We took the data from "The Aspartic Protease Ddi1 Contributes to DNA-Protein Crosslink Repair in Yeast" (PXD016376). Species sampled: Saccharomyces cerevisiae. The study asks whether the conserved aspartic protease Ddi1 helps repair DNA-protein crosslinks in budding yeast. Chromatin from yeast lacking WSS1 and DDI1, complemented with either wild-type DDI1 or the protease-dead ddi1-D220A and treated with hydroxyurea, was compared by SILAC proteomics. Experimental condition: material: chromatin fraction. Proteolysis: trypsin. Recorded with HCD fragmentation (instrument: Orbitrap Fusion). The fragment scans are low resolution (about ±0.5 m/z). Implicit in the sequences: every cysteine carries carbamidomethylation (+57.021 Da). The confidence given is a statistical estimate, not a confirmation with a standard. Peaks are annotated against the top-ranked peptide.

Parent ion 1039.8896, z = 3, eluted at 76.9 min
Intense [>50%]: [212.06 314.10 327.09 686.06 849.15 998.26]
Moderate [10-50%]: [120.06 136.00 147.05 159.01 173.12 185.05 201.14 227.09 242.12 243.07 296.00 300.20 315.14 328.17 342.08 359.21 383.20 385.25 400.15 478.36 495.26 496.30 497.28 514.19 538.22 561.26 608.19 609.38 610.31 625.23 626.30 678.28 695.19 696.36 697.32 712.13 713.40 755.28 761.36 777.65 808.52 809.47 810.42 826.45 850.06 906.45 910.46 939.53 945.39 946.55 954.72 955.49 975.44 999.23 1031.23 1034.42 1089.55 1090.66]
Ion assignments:
147.05 → y1+
561.26 → y4+
761.36 → y6+
975.44 → y8+
1089.55 → y9+
686.06 → y12++
849.15 → y15++
954.72 → y17++
998.26 → y18++
201.14 → b2+
314.10 → b3+
514.19 → b5+
826.45 → b8+
939.53 → b9+
242.12 → y2-H2O+
496.30 → b5-H2O+
609.38 → b6-H2O+
173.12 → a2+
159.01 → imm. W
1090.66 → y9+ isotope
Interpretation: TVLLSIQALLASPNPNDPLANDVAEDWIK
Match confidence: 0.99
PTMs: none; Source protein: Ubiquitin-conjugating enzyme E2 13 (UBC13, P52490); Residues: 103-131; Taxon: Saccharomyces cerevisiae; Precursor neutral mass: 3116.647 Da; Order not shown by the fragments: T1-V2, L4-S5, I6-A8, L10-A11, P13-N14, P15-D17, P18-A20, D22-V23, A24-E25, D26-I28